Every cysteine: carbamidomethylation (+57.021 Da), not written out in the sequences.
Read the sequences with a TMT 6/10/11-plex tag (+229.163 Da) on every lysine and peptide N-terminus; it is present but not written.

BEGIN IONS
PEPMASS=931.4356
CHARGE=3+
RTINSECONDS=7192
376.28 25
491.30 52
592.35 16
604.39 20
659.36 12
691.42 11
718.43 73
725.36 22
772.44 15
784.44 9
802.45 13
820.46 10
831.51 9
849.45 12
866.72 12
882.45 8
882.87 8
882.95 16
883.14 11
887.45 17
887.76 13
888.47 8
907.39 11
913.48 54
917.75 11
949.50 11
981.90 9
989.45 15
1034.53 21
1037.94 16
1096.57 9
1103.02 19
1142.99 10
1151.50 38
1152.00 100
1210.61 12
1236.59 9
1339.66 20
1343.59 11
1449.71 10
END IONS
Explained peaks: 376.28 = y1+; 491.30 = y2+; 604.39 = y3+; 718.43 = y4+; 831.51 = y5+; 1343.59 = y9+; 659.36 = b4+; 772.44 = b5+; 1034.53 = b7+; 1236.59 = b9+; 1449.71 = b11+
Matches:
  SNVELDFSDNVS(+79.97)DDDINIDK (99%)
Molecular formula: C109[13C]8H185N26[15N]2O48P | Mass error: +0.2 ppm | Matched intensity: 33%

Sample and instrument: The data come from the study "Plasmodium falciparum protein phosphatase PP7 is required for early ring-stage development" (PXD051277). Sample origin: Plasmodium falciparum 3D7. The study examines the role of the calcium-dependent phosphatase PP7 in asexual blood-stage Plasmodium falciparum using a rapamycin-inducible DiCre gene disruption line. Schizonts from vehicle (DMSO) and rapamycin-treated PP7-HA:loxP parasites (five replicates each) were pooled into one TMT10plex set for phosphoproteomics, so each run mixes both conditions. Sample details: strain: 3D7 DiCre PP7-HA:loxP; material: schizonts (saponin-lysed parasite pellet); medium: RPMI 1640 with Albumax II in human erythrocytes; extract: SMOAC phosphopeptide enrichment, basic reversed-phase fractionation; tmt channels: vehicle (DMSO) vs rapamycin-induced PP7 disruption, 5 each; fraction: fraction 4. Proteins were cut into peptides with trypsin. Tandem mass spectra were obtained on Orbitrap Eclipse by means of CID fragmentation.